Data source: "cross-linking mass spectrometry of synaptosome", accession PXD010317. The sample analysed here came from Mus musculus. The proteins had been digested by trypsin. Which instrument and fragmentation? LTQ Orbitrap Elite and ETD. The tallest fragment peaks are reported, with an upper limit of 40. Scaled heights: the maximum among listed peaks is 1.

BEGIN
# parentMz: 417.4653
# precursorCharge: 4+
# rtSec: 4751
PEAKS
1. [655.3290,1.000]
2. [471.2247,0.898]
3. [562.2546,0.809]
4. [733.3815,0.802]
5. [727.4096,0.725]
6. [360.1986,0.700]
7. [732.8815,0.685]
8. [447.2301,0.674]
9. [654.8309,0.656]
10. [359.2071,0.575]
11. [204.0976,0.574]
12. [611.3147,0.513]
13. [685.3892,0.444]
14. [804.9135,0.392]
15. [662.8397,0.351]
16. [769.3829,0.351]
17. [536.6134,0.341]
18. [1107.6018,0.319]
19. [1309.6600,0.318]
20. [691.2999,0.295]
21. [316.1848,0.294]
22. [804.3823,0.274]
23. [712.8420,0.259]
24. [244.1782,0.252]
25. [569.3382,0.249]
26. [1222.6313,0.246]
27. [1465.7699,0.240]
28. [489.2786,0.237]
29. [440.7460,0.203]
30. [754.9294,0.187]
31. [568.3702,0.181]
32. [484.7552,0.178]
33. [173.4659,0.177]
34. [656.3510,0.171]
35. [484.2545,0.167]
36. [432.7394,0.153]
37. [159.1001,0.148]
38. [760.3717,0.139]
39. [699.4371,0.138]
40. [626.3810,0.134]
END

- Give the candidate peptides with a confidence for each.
  EGRSDEIHASLPDLK (confidence 99%)

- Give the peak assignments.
  204.0976,c2
244.1782,z2
359.2071,z3
360.1986,c3
432.7394,z8(2+)
447.2301,c4
471.2247,c8(2+)
489.2786,z9(2+)
562.2546,c5
569.3382,z5
611.3147,z11(2+)
654.8309,z12(2+)
655.3290,c12(2+)
691.2999,c6
712.8420,c13(2+)
727.4096,z7
732.8815,z13(2+)
733.3815,z13(2+)+i
769.3829,c14(2+)
804.3823,c7
1107.6018,z10+H
1222.6313,z11+H
1309.6600,c12
1465.7699,z13+H

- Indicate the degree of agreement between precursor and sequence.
  Using the theoretical m/z of 417.4653, one obtains an error of -0.1 ppm.